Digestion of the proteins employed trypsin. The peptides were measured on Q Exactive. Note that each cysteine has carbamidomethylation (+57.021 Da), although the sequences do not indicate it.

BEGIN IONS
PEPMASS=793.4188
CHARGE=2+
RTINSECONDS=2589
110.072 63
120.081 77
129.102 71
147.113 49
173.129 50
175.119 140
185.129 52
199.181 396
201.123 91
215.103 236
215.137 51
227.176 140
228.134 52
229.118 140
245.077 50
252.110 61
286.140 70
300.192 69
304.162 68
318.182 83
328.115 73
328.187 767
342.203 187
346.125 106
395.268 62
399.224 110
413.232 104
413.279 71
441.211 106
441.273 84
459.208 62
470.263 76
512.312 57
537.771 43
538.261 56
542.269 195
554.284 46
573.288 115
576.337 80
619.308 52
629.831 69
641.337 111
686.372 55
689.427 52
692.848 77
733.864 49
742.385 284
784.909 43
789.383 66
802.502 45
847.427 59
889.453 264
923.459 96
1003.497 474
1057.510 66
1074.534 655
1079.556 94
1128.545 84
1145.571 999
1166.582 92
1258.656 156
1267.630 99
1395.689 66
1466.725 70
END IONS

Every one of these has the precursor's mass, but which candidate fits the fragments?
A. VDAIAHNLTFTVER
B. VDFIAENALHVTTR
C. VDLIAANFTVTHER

C, sequence VDLIAANFTVTHER. Per candidate, the matched b and y ions number 7 for A, 5 for B and 18 for C.

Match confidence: near certain
Fragment annotation: y1+ 175.119, y2+ 304.162, y4+ 542.269, y5+ 641.337, y6+ 742.385, y7+ 889.453, y8+ 1003.497, y9+ 1074.534, y9++ 537.771, y10+ 1145.571, y10++ 573.288, y11+ 1258.656, y11++ 629.831, y12++ 686.372, b2+ 215.103, b3+ 328.187, b4+ 441.273, b5+ 512.312, y9-NH3+ 1057.510, y10-NH3+ 1128.545, a3+ 300.192, a4+ 413.279, prec-NH3++ 784.909, TV-CO internal 173.129, IA internal 185.129, LI-CO internal 199.181, TV internal 201.123, LI internal 227.176, DL internal 229.118, DLI internal 342.203, H immonium 110.072, F immonium 120.081